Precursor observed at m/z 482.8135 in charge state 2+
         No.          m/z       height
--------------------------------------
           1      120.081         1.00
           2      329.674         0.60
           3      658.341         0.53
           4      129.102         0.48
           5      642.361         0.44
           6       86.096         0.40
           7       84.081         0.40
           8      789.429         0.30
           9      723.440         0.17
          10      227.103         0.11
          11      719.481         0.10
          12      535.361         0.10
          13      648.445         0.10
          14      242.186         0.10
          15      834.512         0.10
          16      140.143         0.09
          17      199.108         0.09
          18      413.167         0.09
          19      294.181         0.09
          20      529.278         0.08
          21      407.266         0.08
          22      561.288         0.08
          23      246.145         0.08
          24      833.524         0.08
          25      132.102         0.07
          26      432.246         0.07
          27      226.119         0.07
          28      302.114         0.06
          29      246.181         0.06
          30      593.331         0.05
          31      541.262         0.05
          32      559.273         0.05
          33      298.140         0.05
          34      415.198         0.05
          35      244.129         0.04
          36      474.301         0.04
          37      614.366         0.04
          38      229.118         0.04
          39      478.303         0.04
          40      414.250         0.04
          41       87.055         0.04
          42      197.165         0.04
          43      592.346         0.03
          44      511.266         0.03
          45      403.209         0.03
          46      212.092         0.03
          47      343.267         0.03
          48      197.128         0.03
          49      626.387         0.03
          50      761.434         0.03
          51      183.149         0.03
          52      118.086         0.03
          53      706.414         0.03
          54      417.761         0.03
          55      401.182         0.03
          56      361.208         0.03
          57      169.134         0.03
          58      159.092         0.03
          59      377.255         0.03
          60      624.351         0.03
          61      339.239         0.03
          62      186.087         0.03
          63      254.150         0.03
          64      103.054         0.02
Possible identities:
- KLPPVLANL, probability 0.99
Elemental formula: C46H81N11O11; Error: +0.8 ppm; Cleavages seen: 6 of 8; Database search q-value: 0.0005; Source protein: Serine/threonine-protein phosphatase 1 regulatory subunit 10 (PPP1R10, Q96QC0); Residues: 553-561; Species: Homo sapiens; Stretches of unproven order: K1-L2, P4-V5
Matched peaks:
m/z 86.096: L/I immonium
m/z 84.081: K-NH3 immonium
m/z 723.440: y7
m/z 719.481: b7
m/z 535.361: b5
m/z 648.445: b6
m/z 242.186: b2
m/z 246.145: y2
m/z 833.524: b8
m/z 132.102: y1
m/z 474.301: prec-NH3++
m/z 229.118: y2-NH3
m/z 87.055: N immonium
m/z 626.387: y6
m/z 706.414: y7-NH3
m/z 339.239: b3
Probable second peptide in the scan: KVWDLFPEADKV [z=3] - y1 118.086, y2 246.181, y3 361.208, b3 414.250, y4 432.246, b4 529.278, y5 561.288, b5 642.361, y6 658.341, b6 789.429

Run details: The sample material stems from Homo sapiens. Sample conditions: run type: fraction series; strain: SK-N-MC expressing HLA-A*02:01; material: cells; health: Ewing sarcoma; treatment: interferon gamma; dose: 100 IU/mL; time: 24 h; extract: HLA class I peptides (bb7.2 immunoprecipitation); fraction: 10. No protease was added before measurement. Mass spectrometer: Orbitrap Fusion. Fragmentation method: HCD.